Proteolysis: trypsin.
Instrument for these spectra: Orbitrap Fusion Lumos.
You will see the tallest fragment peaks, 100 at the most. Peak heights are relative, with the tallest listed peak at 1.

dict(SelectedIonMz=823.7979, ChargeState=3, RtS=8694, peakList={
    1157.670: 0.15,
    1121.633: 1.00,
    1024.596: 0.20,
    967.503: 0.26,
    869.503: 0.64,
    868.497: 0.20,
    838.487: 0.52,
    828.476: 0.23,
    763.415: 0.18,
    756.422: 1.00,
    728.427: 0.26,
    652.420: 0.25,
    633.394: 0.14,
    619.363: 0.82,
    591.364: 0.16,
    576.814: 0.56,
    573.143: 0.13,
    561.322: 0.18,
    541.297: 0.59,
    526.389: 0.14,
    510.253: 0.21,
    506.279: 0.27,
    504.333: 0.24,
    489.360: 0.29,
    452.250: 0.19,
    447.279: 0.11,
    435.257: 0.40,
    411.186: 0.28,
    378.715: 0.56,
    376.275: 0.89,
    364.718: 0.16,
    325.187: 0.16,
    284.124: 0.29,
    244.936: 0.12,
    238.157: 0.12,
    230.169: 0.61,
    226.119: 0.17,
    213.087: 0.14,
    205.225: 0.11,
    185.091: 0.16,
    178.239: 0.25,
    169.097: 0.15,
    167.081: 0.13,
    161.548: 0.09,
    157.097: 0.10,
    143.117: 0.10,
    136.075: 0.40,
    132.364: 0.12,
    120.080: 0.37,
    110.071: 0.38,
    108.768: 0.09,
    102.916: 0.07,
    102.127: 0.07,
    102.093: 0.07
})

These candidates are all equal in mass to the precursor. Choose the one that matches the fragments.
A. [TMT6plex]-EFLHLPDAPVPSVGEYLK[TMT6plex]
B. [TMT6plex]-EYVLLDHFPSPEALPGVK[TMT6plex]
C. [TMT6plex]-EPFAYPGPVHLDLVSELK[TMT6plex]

A, which is [TMT6plex]-EFLHLPDAPVPSVGEYLK[TMT6plex]. Matching the b and y ions to the spectrum gives 15 for A, 2 for B and 2 for C.

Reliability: 99%
Annotated peaks: H immonium (110.071); F immonium (120.080); Y immonium (136.075); internal VG (157.097); internal PS-H2O (167.081); internal AP (169.097); internal PS (185.091); internal PD (213.087); whole tag (230.169); internal PDA (284.124); y1 (376.275); b4 2+ (378.715); b5 2+ (435.257); y2 (489.360); b2 (506.279); b7 2+ (541.297); y8 2+ (561.322); b8 2+ (576.814); a3 (591.364); b3 (619.363); y3 (652.420); a4 (728.427); b4 (756.422); y5 (838.487); b5 (869.503); y7 (1024.596); y8 (1121.633)